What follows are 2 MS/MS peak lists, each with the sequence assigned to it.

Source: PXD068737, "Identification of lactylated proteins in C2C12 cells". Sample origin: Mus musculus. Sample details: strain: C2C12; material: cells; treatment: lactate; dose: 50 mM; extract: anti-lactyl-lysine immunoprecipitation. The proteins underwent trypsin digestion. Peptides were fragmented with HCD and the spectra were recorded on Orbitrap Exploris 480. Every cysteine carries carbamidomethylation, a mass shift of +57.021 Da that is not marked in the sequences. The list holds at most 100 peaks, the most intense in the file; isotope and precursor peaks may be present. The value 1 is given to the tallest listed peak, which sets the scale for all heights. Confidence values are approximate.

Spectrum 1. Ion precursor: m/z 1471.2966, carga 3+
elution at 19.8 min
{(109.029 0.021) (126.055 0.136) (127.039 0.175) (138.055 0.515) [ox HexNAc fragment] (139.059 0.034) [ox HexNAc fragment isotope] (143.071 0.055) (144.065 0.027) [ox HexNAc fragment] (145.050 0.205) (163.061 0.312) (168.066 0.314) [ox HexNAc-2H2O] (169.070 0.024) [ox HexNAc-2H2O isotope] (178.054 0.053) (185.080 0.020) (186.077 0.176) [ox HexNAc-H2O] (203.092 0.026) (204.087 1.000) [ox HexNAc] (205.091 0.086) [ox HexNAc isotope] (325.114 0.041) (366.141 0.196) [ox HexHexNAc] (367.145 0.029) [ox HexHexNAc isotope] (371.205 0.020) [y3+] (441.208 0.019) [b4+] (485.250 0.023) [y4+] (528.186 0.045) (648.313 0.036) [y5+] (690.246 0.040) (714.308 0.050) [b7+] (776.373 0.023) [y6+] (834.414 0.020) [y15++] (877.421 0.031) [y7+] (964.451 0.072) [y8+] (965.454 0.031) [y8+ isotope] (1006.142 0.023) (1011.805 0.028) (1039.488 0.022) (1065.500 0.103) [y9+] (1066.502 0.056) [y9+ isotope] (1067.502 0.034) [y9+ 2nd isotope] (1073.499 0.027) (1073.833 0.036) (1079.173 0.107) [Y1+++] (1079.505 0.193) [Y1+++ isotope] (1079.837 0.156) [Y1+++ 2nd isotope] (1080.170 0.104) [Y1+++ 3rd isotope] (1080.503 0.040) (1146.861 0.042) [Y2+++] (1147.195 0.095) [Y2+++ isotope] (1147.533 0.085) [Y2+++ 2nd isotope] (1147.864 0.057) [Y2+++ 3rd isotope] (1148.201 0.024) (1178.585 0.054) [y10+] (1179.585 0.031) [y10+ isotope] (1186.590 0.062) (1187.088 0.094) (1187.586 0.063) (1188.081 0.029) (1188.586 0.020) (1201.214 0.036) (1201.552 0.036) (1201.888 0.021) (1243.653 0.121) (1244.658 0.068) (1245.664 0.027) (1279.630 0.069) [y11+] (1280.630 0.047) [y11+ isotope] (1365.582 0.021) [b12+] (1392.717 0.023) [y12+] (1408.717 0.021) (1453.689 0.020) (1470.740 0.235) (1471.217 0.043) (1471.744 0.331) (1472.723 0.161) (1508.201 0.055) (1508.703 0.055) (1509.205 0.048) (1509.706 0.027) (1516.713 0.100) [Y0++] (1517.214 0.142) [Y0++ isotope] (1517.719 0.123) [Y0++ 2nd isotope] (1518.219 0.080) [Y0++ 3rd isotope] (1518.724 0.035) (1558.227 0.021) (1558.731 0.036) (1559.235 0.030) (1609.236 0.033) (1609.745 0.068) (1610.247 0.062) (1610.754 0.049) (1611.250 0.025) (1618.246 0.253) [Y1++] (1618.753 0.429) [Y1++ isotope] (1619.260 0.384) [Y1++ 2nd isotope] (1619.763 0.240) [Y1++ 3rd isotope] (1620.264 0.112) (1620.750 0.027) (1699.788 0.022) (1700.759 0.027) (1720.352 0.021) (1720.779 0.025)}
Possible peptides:
  TPQNSADCTYN[Glycan:HexNAc2Hex6]LSSTLTLTSTQYNSHK as its M+1 isotope	90%
Modified residues: an N-glycan of composition HexNAc2Hex6 on N11; Explained intensity: 62%

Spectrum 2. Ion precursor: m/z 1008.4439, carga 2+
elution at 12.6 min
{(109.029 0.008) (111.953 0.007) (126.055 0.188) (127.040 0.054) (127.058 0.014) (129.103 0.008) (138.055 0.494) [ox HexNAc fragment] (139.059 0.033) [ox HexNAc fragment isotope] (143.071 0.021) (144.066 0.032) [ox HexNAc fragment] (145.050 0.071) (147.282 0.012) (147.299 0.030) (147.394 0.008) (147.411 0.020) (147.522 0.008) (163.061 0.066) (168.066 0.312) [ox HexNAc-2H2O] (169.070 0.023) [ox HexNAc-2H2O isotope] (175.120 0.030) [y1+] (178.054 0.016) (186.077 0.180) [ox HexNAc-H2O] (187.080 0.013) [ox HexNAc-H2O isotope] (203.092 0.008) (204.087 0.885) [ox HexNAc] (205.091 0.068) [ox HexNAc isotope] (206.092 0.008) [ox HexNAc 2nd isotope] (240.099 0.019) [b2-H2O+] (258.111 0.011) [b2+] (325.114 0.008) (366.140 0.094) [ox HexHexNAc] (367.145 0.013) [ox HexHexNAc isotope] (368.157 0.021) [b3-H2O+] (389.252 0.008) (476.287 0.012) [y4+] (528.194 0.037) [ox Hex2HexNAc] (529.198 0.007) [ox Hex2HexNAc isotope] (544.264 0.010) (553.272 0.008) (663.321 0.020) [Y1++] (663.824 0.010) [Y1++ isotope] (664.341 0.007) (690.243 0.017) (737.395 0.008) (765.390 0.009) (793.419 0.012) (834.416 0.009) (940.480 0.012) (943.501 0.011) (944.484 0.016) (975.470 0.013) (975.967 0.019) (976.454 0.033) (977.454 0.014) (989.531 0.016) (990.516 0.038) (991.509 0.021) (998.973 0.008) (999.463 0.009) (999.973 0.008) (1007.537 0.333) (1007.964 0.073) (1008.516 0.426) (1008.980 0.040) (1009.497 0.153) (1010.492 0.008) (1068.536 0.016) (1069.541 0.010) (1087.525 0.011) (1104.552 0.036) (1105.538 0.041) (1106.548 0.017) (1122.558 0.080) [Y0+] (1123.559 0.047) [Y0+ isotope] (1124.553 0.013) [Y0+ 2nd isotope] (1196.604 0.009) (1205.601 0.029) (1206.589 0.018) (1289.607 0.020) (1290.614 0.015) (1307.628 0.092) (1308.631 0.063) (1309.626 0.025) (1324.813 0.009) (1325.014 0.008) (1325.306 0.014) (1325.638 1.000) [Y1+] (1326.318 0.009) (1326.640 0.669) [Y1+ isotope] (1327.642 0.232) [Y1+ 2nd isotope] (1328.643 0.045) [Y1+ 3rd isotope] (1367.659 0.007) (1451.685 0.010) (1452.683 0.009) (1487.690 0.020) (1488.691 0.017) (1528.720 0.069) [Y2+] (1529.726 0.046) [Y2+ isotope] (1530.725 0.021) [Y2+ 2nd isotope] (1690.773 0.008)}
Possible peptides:
  EQQFN[Glycan:HexNAc2Hex3]STIR as its M+1 isotope	90%
Modified residues: an N-glycan of composition HexNAc2Hex3 on N5; Explained intensity: 65%